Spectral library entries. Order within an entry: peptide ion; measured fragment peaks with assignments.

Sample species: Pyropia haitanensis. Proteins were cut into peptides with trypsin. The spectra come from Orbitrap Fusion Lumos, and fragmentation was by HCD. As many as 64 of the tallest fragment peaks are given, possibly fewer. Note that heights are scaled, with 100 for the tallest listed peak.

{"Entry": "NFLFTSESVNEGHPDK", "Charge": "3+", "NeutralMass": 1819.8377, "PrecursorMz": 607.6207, "m_z": [175.087, 175.119, 176.108, 178.195, 178.230, 182.081, 217.094, 221.129, 233.166, 234.124, 234.176, 249.123, 261.158, 262.122, 301.118, 303.177, 316.167, 349.191, 358.181, 359.194, 375.204, 378.688, 414.208, 416.263, 438.177, 552.221, 553.271, 570.305, 587.330, 589.314, 590.778, 599.778, 624.273, 650.299, 682.327, 698.363, 715.384, 715.823, 723.830, 753.323, 756.360, 760.308, 779.353, 788.275, 789.256, 796.365, 814.439, 827.403, 840.354, 893.392, 895.420, 901.436, 902.484, 930.477, 941.399, 958.435, 982.464, 984.445, 1111.514, 1112.478, 1198.546, 1299.568, 1300.588, 1456.671], "rel": [15, 16, 7, 8, 45, 7, 18, 15, 31, 100, 7, 11, 17, 30, 7, 8, 11, 7, 9, 57, 35, 11, 8, 7, 7, 7, 16, 14, 53, 9, 7, 13, 8, 23, 15, 24, 56, 7, 14, 10, 24, 7, 16, 9, 9, 51, 8, 49, 12, 8, 29, 8, 8, 8, 9, 25, 45, 8, 18, 9, 40, 27, 20, 7], "annotation": ["", "", "", "", "", "", "", "int FT-CO", "", "a2+", "", "int FT", "", "b2+", "int NEG", "", "", "", "b3-NH3+", "y3+", "b3+", "", "", "", "int NEGH", "", "y5+", "", "", "", "y11-H2O++", "y11++", "", "y12++", "y6+", "", "", "", "y13++", "", "", "", "", "", "", "y7+", "", "", "", "", "y8+", "", "", "", "", "", "y9+", "", "y10+", "", "y11+", "y12+", "", ""]}
Estimated probability: 99%

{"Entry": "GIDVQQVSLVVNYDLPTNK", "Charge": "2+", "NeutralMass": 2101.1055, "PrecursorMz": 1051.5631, "m_z": [171.112, 178.217, 178.254, 187.108, 215.103, 228.135, 257.125, 261.157, 286.141, 313.159, 339.169, 356.194, 357.215, 362.206, 385.213, 441.250, 442.235, 459.259, 495.260, 513.287, 572.344, 605.307, 687.371, 740.387, 791.400, 850.429, 964.479, 1063.547, 1162.607, 1163.633, 1275.683, 1362.733, 1461.812, 1462.687, 1589.827, 1590.875], "rel": [9, 62, 18, 15, 7, 8, 12, 12, 46, 7, 7, 16, 16, 9, 18, 10, 15, 100, 7, 9, 27, 7, 16, 7, 9, 13, 25, 29, 16, 9, 15, 53, 21, 11, 12, 10], "annotation": ["b2+", "", "", "int VS", "int DV", "int VQ", "int QQ", "y2+", "b3+", "", "", "int VQQ", "a4+", "y3+", "b4+", "y4-H2O+", "y4-NH3+", "y4+", "b5-H2O+", "", "y5+", "", "y6+", "b7+", "", "y7+", "y8+", "y9+", "y10+", "", "y11+", "y12+", "y13+", "", "", ""]}
Estimated probability: 99%